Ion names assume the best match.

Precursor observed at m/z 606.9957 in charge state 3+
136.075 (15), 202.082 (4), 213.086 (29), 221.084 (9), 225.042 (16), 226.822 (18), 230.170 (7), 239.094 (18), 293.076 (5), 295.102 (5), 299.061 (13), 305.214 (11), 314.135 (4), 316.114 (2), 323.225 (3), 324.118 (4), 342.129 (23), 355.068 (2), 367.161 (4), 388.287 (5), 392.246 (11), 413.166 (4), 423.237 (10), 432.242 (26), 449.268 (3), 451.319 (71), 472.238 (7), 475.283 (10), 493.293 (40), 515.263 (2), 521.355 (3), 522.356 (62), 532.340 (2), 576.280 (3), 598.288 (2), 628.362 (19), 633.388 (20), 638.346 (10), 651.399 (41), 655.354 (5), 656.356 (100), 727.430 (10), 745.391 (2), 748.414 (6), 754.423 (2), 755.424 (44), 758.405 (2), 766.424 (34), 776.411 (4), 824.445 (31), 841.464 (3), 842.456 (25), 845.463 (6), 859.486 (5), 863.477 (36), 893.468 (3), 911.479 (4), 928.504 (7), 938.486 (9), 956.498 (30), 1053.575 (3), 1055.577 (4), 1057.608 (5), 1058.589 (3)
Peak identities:
- 451.32: y1 +K(+304.21)
- 522.36: y2 +A
- 651.40: y3 +E
- 766.42: y4 +D
- 863.48: y5 +P
- 432.24: y5^2+
- 392.25: b1 +(+304.21)-S
- 493.29: b2 +T
- 656.36: b3 +Y
- 755.42: b4 +V
- 842.46: b5 +S
- 956.50: b6 +N
- 633.39: y3-H2O
- 748.41: y4-H2O
- 845.46: y5-H2O
- 423.24: y5-H2O^2+
- 475.28: b2-H2O
- 638.35: b3-H2O
- 824.45: b5-H2O
- 938.49: b6-H2O
- 628.36: a3
- 727.43: a4
- 928.50: a6
- 202.08: internal SN
- 213.09: internal PD
- 316.11: internal DEA
- 324.12: internal PDE-H2O
- 342.13: internal PDE
- 413.17: internal PDEA
- 136.08: Y immonium
- 305.21: tag ion
Best hit: (+304.21)-STYVSNPDEAK(+304.21) 0.99
Molecular formula: C67[13C]14H129N15[15N]4O27 | Calculated monoisotopic mass: 1817.9656 Da | Matched intensity: 81% | From protein: Penicillin-binding protein (Bd2460, Q6MKD9) | Protein positions: 2-12 | Residues the ladder does not order: none

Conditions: The biological material was derived from Bdellovibrio bacteriovorus HD100. Sample conditions: strain: HD100 and K-12 MG1655; material: cell pellet; genotype: wild type; medium: Ca/HEPES buffer. The digestion used trypsin. Acquired on Orbitrap Fusion Lumos.